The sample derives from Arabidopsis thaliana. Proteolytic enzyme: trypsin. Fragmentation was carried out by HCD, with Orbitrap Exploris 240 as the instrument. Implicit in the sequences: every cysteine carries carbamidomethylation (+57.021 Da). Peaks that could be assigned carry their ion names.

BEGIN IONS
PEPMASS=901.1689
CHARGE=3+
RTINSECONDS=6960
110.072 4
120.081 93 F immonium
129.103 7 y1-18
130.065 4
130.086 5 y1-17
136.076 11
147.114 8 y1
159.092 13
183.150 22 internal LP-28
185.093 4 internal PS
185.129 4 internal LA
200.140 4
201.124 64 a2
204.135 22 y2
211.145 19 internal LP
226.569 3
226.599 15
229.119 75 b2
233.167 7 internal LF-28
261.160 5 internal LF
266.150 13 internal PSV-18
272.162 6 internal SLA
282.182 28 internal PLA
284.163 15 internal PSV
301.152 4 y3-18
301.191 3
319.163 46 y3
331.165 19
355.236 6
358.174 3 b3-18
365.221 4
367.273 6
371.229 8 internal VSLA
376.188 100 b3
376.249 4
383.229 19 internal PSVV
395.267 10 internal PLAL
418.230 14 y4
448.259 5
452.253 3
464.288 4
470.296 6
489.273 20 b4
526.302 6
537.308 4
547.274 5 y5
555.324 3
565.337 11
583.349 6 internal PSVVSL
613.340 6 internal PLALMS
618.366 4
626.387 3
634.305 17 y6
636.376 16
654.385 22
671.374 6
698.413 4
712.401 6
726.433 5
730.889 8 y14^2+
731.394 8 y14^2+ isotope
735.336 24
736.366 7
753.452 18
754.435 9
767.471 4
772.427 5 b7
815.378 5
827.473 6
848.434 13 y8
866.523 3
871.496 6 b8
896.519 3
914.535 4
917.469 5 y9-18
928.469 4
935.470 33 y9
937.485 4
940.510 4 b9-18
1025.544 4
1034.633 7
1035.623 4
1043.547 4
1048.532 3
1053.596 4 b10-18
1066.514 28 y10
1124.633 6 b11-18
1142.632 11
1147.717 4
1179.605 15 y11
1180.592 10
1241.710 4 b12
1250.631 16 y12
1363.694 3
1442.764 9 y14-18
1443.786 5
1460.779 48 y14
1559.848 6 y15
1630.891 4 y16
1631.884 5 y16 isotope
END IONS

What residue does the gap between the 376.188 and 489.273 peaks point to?
Gap: 113.085 | Match: leucine or isoleucine (L/I) | Residue mass: 113.084

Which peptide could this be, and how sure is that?
1) DLFLPSVVSLAVPLALMSLTSEVN[Deamidated]GK - 99%

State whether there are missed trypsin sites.
None present.

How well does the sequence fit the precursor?
The theoretical m/z is 901.1626, which gives an error of +7.0 ppm.

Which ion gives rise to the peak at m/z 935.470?
For m/z 935.470, the assignment is y9: the last 9 residues (SLTSEVNGK), charge 1+.

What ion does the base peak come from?
m/z 376.188 = b3; the first 3 residues (DLF), charge 1+.